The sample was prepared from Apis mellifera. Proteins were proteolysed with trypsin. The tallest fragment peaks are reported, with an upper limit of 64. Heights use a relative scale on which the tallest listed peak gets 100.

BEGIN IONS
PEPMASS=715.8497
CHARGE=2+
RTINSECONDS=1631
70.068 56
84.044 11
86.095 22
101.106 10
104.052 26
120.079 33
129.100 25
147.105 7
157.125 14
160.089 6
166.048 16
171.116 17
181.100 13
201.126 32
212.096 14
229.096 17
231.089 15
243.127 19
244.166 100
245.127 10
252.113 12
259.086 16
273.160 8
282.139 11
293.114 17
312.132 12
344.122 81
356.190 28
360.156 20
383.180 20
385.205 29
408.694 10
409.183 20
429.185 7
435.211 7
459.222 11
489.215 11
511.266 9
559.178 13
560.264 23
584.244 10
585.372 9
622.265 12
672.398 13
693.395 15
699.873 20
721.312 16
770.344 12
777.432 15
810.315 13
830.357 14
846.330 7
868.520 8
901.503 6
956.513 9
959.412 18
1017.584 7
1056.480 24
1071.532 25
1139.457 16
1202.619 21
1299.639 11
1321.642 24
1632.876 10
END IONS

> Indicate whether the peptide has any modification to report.
No modification to report.

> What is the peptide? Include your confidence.
MPMDIEEILDPK (0.99)

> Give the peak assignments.
* 244.166 = y(2)
* 344.122 = internal PMD
* 70.068 = P immonium
* 104.052 = M immonium
* 1071.532 = y(9)
* 129.100 = y(1)-H2O
* 86.095 = L/I immonium
* 1202.619 = y(10)
* 360.156 = internal MDI
* 959.412 = b(8)
* 229.096 = b(2)
* 84.044 = E-H2O immonium
* 1299.639 = y(11)
* 101.106 = K immonium
* 585.372 = y(5)
* 956.513 = y(8)
* 846.330 = b(7)